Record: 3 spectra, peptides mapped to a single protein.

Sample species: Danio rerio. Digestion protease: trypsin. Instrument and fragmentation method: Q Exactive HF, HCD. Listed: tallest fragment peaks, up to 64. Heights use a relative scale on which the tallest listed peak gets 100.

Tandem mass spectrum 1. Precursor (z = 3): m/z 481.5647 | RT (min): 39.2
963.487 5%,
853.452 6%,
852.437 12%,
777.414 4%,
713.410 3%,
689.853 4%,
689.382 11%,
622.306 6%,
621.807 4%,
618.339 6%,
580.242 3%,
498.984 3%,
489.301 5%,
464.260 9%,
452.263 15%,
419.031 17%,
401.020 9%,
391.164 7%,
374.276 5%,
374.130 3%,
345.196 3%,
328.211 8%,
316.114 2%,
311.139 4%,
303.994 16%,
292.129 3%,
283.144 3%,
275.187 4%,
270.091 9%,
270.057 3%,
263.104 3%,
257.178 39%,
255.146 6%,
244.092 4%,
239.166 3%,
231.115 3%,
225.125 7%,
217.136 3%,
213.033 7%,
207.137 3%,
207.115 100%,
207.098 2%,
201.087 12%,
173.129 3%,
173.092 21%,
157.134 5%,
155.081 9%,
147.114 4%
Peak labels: y1 +K 147.114, y3 +VK 374.276, y4 +D 489.301, y5 +E 618.339, y6 +A 689.382, y6(2+) 345.196, y7 +Y 852.437, y10(2+) +FDQ 621.807, b2 +AE 201.087, y8-17 963.487, a2 173.092, int(AED) 316.114, int(FDQ) 391.164
Rank 1: AEFDQYAEDVKK [99%]

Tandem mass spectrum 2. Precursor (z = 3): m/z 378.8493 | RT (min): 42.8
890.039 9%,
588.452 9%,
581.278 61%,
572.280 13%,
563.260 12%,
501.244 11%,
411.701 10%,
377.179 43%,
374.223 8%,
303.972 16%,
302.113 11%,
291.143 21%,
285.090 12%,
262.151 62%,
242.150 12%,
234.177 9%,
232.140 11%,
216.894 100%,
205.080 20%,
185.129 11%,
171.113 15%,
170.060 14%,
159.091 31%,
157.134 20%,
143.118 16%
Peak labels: y2 +SR 262.151, y3 +D 377.179, y4 +W 563.260, b4 501.244, b5 +A 572.280, immonium W 159.091
Rank 1: AKWDAWDSR [99%]

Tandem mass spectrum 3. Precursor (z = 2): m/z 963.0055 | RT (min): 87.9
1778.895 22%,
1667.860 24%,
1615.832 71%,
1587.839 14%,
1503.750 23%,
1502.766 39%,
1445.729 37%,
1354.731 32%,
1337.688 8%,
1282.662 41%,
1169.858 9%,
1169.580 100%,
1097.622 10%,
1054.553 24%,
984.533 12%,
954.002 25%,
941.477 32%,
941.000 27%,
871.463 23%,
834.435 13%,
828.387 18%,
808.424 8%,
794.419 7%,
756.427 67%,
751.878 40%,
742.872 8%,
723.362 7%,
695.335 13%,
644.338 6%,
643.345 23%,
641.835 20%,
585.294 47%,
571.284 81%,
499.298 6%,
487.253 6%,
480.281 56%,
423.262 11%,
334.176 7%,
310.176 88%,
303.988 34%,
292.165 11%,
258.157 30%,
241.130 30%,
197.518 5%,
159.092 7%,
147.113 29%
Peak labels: y1 +K 147.113, y2 +Y 310.176, y3 +L 423.262, y4 +G 480.281, y5 +Y 643.345, y6 +L 756.427, y7 +D 871.463, y8 +L 984.533, y9 +L 1097.622, y11 +QE 1354.731, y14 +PTD 1667.860, y14(2+) 834.435, b2 +TR 258.157, b5 +PTD 571.284, b7 +QE 828.387, b8 +L 941.477, b9 +L 1054.553, b10 +D 1169.580, b10(2+) 585.294, b11 +L 1282.662, b11(2+) 641.835, b12 +Y 1445.729, b12(2+) 723.362, b13 +G 1502.766, b13(2+) 751.878, b14 +L 1615.832, b14(2+) 808.424, b15 +Y 1778.895, y2-18 292.165, y11-17 1337.688, b2-17 241.130, b13-18(2+) 742.872, a14 1587.839, precursor-18(2+) 954.002, int(LYG) 334.176
Rank 1: TRPTDQELLDLYGLYK [99%]

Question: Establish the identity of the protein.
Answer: Acbd7 protein (acbd7, Q4V8S5).

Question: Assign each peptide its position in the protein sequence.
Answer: AEFDQYAEDVKK (5-16), TRPTDQELLDLYGLYK (19-34), AKWDAWDSR (55-63).

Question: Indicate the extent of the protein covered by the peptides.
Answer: Residue count: 37 covered of 88 total (42%).